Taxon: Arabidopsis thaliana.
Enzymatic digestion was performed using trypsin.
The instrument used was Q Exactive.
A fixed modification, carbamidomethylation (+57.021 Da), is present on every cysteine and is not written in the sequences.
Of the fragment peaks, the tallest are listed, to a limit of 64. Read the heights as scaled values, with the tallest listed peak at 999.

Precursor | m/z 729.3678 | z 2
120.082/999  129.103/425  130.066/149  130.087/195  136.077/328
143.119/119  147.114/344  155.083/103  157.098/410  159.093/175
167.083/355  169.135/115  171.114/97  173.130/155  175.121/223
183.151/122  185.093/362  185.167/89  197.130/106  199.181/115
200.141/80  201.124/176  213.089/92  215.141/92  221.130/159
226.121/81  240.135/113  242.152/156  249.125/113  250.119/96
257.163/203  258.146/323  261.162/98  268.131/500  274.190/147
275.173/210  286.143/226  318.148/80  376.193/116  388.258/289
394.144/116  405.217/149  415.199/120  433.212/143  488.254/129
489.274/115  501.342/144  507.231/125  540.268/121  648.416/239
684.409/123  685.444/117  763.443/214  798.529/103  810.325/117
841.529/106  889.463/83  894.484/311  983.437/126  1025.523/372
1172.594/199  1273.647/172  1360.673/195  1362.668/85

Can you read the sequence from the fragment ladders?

The precursor, m/z 729.3678 with charge state 2+, has neutral mass 1456.721 Da.

Start at 19.018 (water plus a proton) and follow the y series from the C-terminus:
y1 147.114: +128.096 = K
y2 275.173: +128.059 = Q
y3 388.258: +113.085 = L/I
y4 501.342: +113.084 = L/I
y5 648.416: +147.074 = F
y6 763.443: +115.027 = D
y7 894.484: +131.041 = M
y8 1025.523: +131.039 = M
y9 1172.594: +147.071 = F
y10 1273.647: +101.053 = T
y11 1360.673: +87.026 = S
MH+ - last y ion: 97.06 = P

Take a proton (1.007) as the start and read the b series from the N-terminus:
b2 185.093: +184.086 = a mass that would fit P + S
b3 286.143: +101.050 = T
b4 433.212: +147.069 = F
b(n) 810.325: +377.113 = an unresolved gap

PSTFMMDFLLQK, calculated mass 1456.709 Da, is the peptide that was matched. The steps do not tell L from I, so the letters chosen there are not shown by the ladders.

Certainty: 99%
Peak identities: {"imm(F)": 120.08, "b_3-18": 268.13, "y_1-18": 129.10, "a_2": 157.10, "y_8": 1025.52, "b_2": 185.09, "b_2-18": 167.08, "y_1": 147.11, "a_3": 258.15, "y_7": 894.48, "y_3": 388.26, "y_5": 648.42, "b_3": 286.14, "y_6": 763.44, "y_2": 275.17, "y_2-18": 257.16, "y_9": 1172.59, "y_1-17": 130.09, "y_11": 1360.67, "y_10": 1273.65, "internal TF-28": 221.13, "internal LQ": 242.15, "a_4": 405.22, "y_4": 501.34, "b_4": 433.21, "internal MDFL": 507.23, "b_4-18": 415.20, "b_7": 810.33, "internal DFL": 376.19, "internal MDF": 394.14, "internal DFLL": 489.27, "internal TF": 249.13, "internal FL": 261.16}